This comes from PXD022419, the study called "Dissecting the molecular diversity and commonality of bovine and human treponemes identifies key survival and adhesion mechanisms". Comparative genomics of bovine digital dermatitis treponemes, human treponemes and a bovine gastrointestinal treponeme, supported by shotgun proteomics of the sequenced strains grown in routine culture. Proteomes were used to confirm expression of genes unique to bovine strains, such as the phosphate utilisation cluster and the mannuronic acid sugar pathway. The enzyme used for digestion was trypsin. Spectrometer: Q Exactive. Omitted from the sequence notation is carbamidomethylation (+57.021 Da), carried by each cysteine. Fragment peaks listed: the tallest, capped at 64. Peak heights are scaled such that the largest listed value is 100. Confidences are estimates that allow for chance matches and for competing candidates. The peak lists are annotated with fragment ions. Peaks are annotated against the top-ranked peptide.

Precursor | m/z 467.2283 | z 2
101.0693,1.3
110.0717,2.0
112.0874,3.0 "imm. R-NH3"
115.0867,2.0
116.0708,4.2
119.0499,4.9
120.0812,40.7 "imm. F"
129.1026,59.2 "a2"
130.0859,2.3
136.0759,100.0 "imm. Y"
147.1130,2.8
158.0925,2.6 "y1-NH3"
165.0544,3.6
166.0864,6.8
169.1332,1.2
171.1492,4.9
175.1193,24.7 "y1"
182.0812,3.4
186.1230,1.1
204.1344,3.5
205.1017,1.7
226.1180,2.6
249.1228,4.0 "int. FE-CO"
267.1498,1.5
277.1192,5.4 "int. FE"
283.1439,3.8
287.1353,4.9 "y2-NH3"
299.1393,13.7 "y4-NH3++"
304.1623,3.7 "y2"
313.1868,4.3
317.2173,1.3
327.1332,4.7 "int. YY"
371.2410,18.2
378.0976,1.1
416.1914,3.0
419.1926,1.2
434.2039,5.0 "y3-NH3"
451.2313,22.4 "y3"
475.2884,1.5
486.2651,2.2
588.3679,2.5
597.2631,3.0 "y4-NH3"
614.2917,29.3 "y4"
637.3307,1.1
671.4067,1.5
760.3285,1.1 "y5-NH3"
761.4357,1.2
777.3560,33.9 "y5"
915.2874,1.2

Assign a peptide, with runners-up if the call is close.
GVYYFER (firm)